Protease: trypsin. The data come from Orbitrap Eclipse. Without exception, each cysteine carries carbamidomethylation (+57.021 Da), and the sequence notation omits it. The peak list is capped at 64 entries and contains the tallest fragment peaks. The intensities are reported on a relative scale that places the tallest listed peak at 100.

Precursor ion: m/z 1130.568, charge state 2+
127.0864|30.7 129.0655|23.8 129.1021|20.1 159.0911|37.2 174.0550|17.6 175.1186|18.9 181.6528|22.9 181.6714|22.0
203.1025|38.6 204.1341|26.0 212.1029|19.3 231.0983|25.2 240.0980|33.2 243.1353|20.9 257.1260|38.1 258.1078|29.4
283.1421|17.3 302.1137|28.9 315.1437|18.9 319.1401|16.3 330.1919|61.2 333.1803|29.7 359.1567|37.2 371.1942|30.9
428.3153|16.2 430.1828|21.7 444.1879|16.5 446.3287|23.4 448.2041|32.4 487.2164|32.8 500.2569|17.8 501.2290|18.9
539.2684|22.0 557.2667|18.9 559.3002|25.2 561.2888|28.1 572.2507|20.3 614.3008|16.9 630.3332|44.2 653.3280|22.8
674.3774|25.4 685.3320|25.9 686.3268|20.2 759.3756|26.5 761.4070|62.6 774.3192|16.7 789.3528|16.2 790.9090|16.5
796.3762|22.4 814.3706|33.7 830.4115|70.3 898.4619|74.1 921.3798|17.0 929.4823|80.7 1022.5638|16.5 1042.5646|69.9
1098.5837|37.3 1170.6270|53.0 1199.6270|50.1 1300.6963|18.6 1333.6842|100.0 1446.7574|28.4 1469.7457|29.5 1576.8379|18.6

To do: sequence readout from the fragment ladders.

Precursor at m/z 1130.568 and 2+, hence neutral mass 2259.121 Da.

Series: y; read from: C-terminus; start: water plus a proton (19.018):
y1 175.1186: +156.1008 = R
y 559.3002: +384.1816 = an unresolved gap
y 630.3332: +71.0330 = A
y 759.3756: +129.0424 = E
y 830.4115: +71.0359 = A
y 929.4823: +99.0708 = V
y 1042.5646: +113.0823 = L/I
y 1170.6270: +128.0624 = Q
y 1333.6842: +163.0572 = Y
y 1446.7574: +113.0732 = L/I
Mass difference, last y ion to MH+: 813.37 = an unresolved gap

Reading the b ions from the N-terminus, with a proton (1.007) as the start:
b 258.1078: +257.1005 = a gap that fits A + W, or C(+57.02) + P, or E + Q (order open)
b 444.1879: +186.0801 = W
b 572.2507: +128.0628 = Q
b 685.3320: +113.0813 = L/I
b 814.3706: +129.0386 = E

Combined: (257.1005 Da)WQLELYQLVAEA(384.1816 Da)R. These steps give only the mass of each gap. I and L are not distinguished.

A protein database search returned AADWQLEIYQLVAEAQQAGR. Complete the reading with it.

AAD accounts for the 257.1005 gap (calc. 257.101).
QQAG accounts for the 384.1816 gap (calc. 384.176).
Its calculated mass is 2259.128 Da, and the precursor gives 2259.121.

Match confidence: almost certain, 99%
Annotation: 1333.6842 y12 | 929.4823 y9 | 830.4115 y8 | 1042.5646 y10 | 1170.6270 y11 | 630.3332 y6 | 257.1260 int QAG | 159.0911 imm W | 814.3706 b7 | 240.0980 b3-H2O | 371.1942 int QLE | 258.1078 b3 | 1446.7574 y13 | 759.3756 y7 | 685.3320 b6 | 559.3002 y5 | 572.2507 b5 | 175.1186 y1 | 444.1879 b4